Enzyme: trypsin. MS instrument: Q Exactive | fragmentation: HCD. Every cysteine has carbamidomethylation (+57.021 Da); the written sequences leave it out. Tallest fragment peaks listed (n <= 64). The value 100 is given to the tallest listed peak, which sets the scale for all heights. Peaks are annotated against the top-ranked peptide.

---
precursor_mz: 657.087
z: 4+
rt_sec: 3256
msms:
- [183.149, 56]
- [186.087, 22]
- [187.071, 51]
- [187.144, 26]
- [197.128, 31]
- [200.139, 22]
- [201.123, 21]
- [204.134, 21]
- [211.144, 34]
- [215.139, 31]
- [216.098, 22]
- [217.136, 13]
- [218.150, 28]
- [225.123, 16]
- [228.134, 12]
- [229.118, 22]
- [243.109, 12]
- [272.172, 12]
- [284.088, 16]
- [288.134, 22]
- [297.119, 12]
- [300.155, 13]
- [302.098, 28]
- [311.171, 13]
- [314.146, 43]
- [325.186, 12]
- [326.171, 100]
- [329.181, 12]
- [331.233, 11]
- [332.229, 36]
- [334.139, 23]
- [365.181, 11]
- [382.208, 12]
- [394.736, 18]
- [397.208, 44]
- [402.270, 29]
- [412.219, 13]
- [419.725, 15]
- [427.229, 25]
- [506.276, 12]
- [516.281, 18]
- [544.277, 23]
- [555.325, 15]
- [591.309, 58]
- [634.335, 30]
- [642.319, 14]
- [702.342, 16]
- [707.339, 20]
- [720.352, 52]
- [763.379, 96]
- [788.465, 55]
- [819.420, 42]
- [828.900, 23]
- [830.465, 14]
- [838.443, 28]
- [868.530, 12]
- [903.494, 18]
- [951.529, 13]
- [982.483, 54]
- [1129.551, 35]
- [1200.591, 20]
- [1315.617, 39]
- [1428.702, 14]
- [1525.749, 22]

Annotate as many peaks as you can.
204.134  y2
332.229  y3
591.309  y6
720.352  y7
819.420  y8
982.483  y9
1129.551  y10
1200.591  y11
1315.617  y12
1428.702  y13
1525.749  y14
763.379  y14^2
828.900  y15^2
186.087  b2
314.146  b3
427.229  b4
642.319  b6
516.281  y5-H2O
702.342  y7-H2O
297.119  b3-NH3
838.443  b8-H2O
951.529  b9-H2O
183.149  int PL-CO
187.071  int DA
187.144  int LT-CO
197.128  int LT-H2O
201.123  int LS
211.144  int PL
215.139  int LT
216.098  int SQ
229.118  int LD
243.109  int NQ
300.155  int LDA
311.171  int QLS-H2O
326.171  int PLD
329.181  int QLS
334.139  int DAF
397.208  int PLDA
544.277  int PLDAF
707.339  int PLDAFY

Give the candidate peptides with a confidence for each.
ANQLSQLTLMPLDAFYVEGSDKGK
Match confidence: very high, 99%
Other contenders: -

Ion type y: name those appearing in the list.
y2, y3, y6, y7, y8, y9, y10, y11, y12, y13, y14 and y15.

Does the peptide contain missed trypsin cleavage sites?
missed=1; after K22.